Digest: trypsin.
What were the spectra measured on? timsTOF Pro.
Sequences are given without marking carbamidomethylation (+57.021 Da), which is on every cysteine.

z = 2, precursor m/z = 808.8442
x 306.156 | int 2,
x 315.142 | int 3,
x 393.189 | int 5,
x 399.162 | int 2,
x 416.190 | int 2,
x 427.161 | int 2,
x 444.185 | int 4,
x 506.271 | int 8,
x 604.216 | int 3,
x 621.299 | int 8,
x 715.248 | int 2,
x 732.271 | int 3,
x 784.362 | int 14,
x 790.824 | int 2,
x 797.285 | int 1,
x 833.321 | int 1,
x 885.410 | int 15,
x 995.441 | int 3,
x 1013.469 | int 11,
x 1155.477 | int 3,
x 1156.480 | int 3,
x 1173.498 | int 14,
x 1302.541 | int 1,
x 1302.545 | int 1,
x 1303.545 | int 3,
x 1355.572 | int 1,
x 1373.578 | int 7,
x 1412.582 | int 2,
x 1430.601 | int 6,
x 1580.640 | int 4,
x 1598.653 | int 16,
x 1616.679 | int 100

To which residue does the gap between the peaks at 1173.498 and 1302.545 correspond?
Gap of 129.047 observed, consistent with residue mass 129.043 for glutamate (E).

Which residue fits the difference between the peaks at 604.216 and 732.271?
Observed 128.055, residue mass 128.059, matched to glutamine (Q).

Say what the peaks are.
1616.679  precursor
885.410  y7
784.362  y6
1173.498  y9
1013.469  y8
621.299  y5
506.271  y4
1373.578  y11
1430.601  y12
393.189  y3
444.185  b4
604.216  b5
732.271  b6
1156.480  y9-17
1155.477  y9-18
315.142  b3
1412.582  y12-18
306.156  y2
715.248  b6-17
416.190  a4
833.321  b7
1302.545  y10
1355.572  y11-18

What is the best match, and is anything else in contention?
WGAECQTYDLSMR, 99%

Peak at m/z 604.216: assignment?
At m/z 604.216 the ion is b5, which denotes the first 5 residues (WGAEC), charge 1+.

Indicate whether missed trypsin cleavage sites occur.
None were missed.